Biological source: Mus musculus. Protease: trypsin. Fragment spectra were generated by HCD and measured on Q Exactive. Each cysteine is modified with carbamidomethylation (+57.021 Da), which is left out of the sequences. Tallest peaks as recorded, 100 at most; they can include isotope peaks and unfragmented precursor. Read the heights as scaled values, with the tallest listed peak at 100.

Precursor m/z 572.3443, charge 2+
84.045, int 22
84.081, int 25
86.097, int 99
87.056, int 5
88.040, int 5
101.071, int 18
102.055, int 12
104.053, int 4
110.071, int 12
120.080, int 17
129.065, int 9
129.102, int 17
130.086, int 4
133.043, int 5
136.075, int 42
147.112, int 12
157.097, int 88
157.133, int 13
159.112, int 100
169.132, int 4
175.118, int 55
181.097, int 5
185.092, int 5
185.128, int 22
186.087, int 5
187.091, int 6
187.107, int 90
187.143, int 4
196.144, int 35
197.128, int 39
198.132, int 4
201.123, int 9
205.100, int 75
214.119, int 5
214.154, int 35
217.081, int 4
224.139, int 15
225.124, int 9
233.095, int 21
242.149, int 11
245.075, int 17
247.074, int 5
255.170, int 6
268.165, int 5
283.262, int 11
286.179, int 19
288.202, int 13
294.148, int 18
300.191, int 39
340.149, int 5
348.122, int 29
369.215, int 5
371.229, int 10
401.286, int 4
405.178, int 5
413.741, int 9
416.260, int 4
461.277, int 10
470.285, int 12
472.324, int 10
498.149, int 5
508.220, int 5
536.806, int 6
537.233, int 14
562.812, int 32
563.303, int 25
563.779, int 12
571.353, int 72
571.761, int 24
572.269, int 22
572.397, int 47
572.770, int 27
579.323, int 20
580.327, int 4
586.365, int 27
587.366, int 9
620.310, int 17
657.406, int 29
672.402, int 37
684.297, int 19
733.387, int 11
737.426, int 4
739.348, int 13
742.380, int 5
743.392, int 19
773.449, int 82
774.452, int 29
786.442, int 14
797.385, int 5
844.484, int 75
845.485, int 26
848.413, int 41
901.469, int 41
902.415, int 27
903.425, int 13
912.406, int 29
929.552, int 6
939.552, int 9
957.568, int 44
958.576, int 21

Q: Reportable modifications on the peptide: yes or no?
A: No, there is none to report.

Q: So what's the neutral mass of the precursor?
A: Evaluating 2 × (m/z − 1.00728) gives 1142.674 Da.

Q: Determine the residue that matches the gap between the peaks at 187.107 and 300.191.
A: Gap 113.084: leucine or isoleucine (L/I), residue mass 113.084.

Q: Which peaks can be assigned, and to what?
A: y1 +R 175.118 | y2 +L 288.202 | y5++ +PVS 286.179 | y6 +T 672.402 | y7 +T 773.449 | y8 +A 844.484 | y9 +L 957.568 | b2 +SV 187.107 | b3 +L 300.191 | b4 +A 371.229 | y8-H2O++ 413.741 | y9-H2O 939.552 | y9-H2O++ 470.285 | a2 159.112 | immonium L/I 86.097 | y7 isotope 774.452 | y8 isotope 845.485 | y9 isotope 958.576

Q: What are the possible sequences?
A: SVLATTPVSLR
Certainty: 0.99
Looks chimeric with: TMDIFNEM[Oxidation]K [z=2] - y1 147.112 | b2 233.095 | y2 294.148 | b3 348.122 | y4 537.233 | y5 684.297 | y6 797.385 | y7 912.406